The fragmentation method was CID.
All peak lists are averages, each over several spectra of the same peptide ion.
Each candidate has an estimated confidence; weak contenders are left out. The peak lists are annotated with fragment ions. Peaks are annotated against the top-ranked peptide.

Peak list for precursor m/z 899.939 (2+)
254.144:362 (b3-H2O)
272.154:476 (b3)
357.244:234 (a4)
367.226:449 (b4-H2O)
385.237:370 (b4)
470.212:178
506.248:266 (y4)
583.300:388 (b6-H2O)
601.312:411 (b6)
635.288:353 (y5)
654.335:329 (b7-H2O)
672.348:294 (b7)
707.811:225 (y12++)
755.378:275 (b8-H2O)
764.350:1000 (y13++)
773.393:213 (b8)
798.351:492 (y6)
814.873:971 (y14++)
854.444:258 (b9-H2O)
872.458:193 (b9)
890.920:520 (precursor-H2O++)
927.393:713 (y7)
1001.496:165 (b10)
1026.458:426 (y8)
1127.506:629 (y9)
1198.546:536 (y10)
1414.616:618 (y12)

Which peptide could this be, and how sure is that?
GITIN[Deamidated]TATVEYETETR
P(correct): 99%
Alternatives: none in contention